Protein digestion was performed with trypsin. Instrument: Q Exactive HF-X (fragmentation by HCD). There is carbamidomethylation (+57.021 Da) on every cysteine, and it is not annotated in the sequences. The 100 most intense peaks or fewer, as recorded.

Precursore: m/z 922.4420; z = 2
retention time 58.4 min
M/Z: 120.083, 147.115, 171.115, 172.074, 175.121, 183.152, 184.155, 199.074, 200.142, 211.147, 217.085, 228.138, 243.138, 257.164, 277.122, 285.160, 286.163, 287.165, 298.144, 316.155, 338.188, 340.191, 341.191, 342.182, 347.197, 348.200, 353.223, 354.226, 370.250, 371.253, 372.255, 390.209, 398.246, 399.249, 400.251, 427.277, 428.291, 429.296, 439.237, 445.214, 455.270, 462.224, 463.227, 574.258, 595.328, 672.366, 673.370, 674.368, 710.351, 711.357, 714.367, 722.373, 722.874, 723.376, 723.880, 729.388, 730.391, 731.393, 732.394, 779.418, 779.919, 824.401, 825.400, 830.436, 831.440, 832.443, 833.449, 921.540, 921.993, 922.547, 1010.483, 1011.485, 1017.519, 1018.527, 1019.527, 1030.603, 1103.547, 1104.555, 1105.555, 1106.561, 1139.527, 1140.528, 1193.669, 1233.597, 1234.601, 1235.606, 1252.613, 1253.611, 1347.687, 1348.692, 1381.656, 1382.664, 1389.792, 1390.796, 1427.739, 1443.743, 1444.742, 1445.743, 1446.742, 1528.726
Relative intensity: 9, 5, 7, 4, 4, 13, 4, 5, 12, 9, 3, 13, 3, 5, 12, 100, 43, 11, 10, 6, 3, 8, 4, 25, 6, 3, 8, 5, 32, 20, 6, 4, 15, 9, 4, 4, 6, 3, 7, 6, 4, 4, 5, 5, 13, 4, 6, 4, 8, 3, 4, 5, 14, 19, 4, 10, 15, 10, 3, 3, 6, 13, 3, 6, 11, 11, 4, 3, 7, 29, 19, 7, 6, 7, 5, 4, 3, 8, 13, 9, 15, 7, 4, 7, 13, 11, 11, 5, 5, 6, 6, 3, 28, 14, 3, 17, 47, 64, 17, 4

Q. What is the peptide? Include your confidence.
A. ESVFELEWNN[Deamidated]GVTYR (0.99)

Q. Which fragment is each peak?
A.
120.083  immonium F
175.121  y1
199.074  b2-H2O
217.085  b2
298.144  b3-H2O
316.155  b3
338.188  y2
439.237  y3
445.214  b4-H2O
463.227  b4
574.258  b5-H2O
595.328  y5
710.351  y6
711.357  y6 iso1
824.401  y7
825.400  y7 iso1
1010.483  y8
1011.485  y8 iso1
1139.527  y9
1140.528  y9 iso1
1234.601  y10-H2O
1235.606  y10-H2O iso1
1252.613  y10
1253.611  y10 iso1
1381.656  y11
1382.664  y11 iso1
1528.726  y12

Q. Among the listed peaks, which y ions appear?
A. y1, y2, y3, y5, y6, y7, y8, y9, y10, y11 and y12.